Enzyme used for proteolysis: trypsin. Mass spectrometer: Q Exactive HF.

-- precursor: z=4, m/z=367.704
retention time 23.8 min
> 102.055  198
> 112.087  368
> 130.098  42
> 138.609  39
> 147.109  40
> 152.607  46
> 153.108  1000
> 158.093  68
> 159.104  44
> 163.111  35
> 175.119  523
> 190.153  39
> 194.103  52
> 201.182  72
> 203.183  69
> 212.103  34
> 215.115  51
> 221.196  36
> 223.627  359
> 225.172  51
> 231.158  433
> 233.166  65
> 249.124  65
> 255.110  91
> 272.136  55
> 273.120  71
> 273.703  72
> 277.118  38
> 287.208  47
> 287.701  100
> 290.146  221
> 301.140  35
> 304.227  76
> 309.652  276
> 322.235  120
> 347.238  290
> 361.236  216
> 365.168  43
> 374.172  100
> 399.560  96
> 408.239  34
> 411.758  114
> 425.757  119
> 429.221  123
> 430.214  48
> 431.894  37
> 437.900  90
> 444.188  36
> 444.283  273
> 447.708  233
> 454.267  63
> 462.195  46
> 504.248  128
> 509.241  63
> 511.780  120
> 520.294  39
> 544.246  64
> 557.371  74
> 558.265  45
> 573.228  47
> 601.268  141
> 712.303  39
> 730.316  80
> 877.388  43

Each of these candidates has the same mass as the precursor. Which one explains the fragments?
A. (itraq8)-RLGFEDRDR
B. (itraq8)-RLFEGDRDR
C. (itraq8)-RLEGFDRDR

(itraq8)-RLFEGDRDR, labeled B. Matched b and y ions stand at 10 for A, 14 for B and 10 for C.

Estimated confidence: high, 99%
Fragment assignments: 102.055 -> imm(E) | 112.087 -> imm(R-NH3) | 158.093 -> y1-NH3 | 175.119 -> y1 | 215.115 -> y3-NH3++ | 223.627 -> y3++ | 231.158 -> b1++ | 249.124 -> internal FE-CO | 272.136 -> y2-H2O | 273.120 -> y2-NH3 | 277.118 -> internal FE | 287.701 -> b2++ | 290.146 -> y2 | 301.140 -> y5-NH3++ | 309.652 -> y5++ | 361.236 -> b3++ | 365.168 -> y6-H2O++ | 374.172 -> y6++ | 425.757 -> b4++ | 429.221 -> y3-NH3 | 431.894 -> b8+++ | 447.708 -> y7++ | 454.267 -> b5++ | 504.248 -> y8++ | 511.780 -> b6++ | 544.246 -> y4-NH3 | 557.371 -> b2-NH3 | 601.268 -> y5-NH3 | 730.316 -> y6-NH3 | 877.388 -> y7-NH3